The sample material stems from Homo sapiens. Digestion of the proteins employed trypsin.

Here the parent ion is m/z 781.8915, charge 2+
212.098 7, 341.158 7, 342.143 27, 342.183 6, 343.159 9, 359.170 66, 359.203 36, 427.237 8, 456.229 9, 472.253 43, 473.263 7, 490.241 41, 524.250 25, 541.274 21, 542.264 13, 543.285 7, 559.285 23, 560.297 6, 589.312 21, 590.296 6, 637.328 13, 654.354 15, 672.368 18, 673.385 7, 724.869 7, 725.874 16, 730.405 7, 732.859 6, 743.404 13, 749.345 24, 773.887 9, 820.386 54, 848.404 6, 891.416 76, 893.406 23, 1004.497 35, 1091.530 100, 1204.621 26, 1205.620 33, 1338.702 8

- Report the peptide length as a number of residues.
  It contains 14 residues.

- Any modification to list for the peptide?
  Yes. To be listed: carbamidomethylation on C9.

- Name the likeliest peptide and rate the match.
  NPFLSLAAC[+57.0215]VMPSR
Conf.: 0.99
Lower-ranked matches: -

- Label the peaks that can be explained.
  1091.530 = y10, 891.416 = y8, 359.170 = b3, 820.386 = y7, 472.253 = b4, 490.241 = y4, 359.203 = y3, 1004.497 = y9, 1205.620 = y11 M+1, 342.143 = b3-NH3, 1204.621 = y11, 749.345 = y6, 559.285 = b5, 589.312 = y5, 541.274 = b5-H2O, 672.368 = b6, 654.354 = b6-H2O, 743.404 = b7, 542.264 = b5-NH3, 341.158 = b3-H2O, 724.869 = y13^2

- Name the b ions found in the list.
  b3, b4, b5, b6 and b7.

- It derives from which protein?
  Stalled ribosome sensor GCN1 (GCN1, Q92616), residues 899 to 912.